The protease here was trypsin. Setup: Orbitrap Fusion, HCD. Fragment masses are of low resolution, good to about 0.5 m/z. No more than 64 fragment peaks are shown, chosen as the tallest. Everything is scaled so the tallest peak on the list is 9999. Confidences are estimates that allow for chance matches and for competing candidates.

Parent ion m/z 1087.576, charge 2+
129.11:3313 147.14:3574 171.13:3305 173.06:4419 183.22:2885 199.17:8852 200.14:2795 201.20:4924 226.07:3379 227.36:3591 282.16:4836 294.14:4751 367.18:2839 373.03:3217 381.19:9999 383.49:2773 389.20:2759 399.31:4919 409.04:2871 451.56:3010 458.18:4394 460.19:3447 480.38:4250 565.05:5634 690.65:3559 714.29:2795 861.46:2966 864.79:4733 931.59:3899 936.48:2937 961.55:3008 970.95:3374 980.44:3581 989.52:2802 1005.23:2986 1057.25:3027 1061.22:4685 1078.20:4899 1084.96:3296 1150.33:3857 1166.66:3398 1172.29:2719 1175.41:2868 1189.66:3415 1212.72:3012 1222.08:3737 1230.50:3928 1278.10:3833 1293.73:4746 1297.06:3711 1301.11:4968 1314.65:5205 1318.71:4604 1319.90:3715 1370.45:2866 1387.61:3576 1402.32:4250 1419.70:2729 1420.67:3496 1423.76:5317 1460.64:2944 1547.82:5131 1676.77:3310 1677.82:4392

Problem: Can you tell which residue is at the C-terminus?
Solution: The residue is lysine (K).

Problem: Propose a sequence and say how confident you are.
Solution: VVVTVEQTEEELDTAASIIK
Match probability: 99%

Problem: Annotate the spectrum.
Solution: 129.11 is y1-H2O, 147.14 is y1, 171.13 is a2, 199.17 is b2, 381.19 is b4-H2O, 399.31 is b4, 480.38 is b5-H2O, 931.59 is y9, 1189.66 is y11, 1318.71 is y12, 1319.90 is y12 13C, 1419.70 is y13, 1547.82 is y14, 1676.77 is y15

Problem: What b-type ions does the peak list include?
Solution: b2 and b4.

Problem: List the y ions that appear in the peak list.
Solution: y1, y9, y11, y12, y13, y14 and y15.

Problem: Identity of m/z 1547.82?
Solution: m/z 1547.82, ion y14, the last 14 residues (QTEEELDTAASIIK), charge 1+.

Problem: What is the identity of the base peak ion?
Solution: The identity of the m/z 381.19 peak is b4-H2O: the first 4 residues (VVVT), charge 1+ after loss of water.